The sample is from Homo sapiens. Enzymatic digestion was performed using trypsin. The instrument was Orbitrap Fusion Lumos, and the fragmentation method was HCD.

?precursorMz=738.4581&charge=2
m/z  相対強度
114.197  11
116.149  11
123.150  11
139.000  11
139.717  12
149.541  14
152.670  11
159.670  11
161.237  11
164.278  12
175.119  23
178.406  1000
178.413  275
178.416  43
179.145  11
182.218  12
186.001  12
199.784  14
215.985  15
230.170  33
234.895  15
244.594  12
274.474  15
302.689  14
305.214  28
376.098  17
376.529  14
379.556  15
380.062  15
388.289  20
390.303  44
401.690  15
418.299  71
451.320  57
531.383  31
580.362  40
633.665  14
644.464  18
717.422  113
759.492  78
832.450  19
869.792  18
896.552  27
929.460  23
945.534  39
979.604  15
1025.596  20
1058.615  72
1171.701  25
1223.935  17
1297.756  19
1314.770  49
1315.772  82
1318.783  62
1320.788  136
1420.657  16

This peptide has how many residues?
Residues: 7.

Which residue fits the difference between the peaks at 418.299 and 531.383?
Gap 113.084: leucine or isoleucine (L/I), residue mass 113.084.

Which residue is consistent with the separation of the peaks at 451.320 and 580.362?
Subtraction gives 129.042, which matches the residue mass of glutamate (E) (129.043).

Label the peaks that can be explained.
cleaved tag at 305.214; a1 at 390.303; b1 at 418.299; y1 at 451.320; b2 at 531.383; y2 at 580.362; b3 at 644.464; y3 at 717.422; b4 at 759.492; y4 at 832.450; b5 at 896.552; y5 at 945.534; b6 at 1025.596; y6 at 1058.615

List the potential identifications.
1. (tmtpro)-ILLDHEK(tmtpro) [firm]